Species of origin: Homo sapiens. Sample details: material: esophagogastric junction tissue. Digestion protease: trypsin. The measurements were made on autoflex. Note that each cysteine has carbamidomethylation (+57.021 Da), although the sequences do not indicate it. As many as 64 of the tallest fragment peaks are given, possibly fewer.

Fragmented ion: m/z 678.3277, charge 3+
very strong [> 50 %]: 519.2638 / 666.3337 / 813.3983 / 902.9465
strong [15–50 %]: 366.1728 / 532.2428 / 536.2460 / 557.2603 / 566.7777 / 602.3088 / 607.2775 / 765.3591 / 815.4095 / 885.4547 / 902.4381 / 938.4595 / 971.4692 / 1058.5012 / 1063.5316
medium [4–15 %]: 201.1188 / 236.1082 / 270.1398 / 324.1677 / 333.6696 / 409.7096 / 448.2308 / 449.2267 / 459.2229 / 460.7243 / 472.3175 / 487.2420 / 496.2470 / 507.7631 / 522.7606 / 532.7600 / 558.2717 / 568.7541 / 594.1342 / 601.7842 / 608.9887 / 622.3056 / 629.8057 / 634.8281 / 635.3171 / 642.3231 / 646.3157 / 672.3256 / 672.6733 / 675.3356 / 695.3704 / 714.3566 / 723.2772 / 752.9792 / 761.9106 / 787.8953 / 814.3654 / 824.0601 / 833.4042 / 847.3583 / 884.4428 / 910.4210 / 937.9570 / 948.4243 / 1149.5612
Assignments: int(SHV) = 324.1677; y5++ = 333.6696; y3 = 448.2308; y4 = 519.2638; b11-H2O++ = 522.7606; int(PN[+0.9840]SHV) = 536.2460; b13-H2O++ = 601.7842; y11++ = 634.8281; y5 = 666.3337; precursor-H2O+++ = 672.3256; b14-H2O++ = 675.3356; b8 = 765.3591; y14-NH3++ = 787.8953; y6 = 813.3983; y7 = 884.4428; y16++ = 902.4381; y16++ iso1 = 902.9465; y17++ = 937.9570; y17++ iso1 = 938.4595; y8 = 971.4692; y9 = 1058.5012; b12 = 1149.5612
First choice: ASAPN[+0.9840]SHVPLSSAFFASWR
Assignment confidence: 0.90
Formula: C93H133N25O27; Error: -9.3 ppm; Matched intensity: 55%; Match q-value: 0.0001; Taxon: Homo sapiens; Neutral mass: 2031.961 Da